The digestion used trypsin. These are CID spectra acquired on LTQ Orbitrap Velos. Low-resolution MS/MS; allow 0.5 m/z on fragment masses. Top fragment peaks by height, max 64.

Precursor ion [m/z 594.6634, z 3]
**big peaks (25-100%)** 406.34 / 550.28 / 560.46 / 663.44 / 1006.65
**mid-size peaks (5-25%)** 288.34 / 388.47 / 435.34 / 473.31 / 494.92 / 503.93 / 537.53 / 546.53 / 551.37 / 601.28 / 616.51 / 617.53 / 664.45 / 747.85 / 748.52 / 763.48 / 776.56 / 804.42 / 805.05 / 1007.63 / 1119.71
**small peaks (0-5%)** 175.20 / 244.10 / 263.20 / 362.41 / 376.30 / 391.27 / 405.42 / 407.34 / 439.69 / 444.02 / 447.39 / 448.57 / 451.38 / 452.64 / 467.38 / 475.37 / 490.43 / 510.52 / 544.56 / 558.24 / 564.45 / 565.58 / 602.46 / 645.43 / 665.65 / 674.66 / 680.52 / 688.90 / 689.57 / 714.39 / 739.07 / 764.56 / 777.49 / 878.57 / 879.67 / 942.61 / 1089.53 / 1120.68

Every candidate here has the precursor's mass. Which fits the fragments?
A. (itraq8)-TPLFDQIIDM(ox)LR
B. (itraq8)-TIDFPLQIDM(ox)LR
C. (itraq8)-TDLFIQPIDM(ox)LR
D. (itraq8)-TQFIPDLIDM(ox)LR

Chosen: A ((itraq8)-TPLFDQIIDM(ox)LR).

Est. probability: 0.99
Annotated peaks:
| m/z | ion |
|---|---|
| 175.20 | y1 |
| 288.34 | y2 |
| 406.34 | b1 |
| 407.34 | b1 13C |
| 435.34 | y3 |
| 475.37 | a2 |
| 503.93 | b6(2+) |
| 510.52 | y8(2+) |
| 550.28 | y4 |
| 551.37 | y4 13C |
| 560.46 | b7(2+) |
| 616.51 | b3 |
| 617.53 | b3 13C |
| 645.43 | y5-18 |
| 663.44 | y5 |
| 664.45 | y5 13C |
| 674.66 | b9(2+) |
| 688.90 | y11(2+) |
| 747.85 | b10(2+) |
| 763.48 | b4 |
| 764.56 | b4 13C |
| 776.56 | y6 |
| 777.49 | y6 13C |
| 804.42 | b11(2+) |
| 878.57 | b5 |
| 879.67 | b5 13C |
| 1006.65 | b6 |
| 1007.63 | b6 13C |
| 1119.71 | b7 |
| 1120.68 | b7 13C |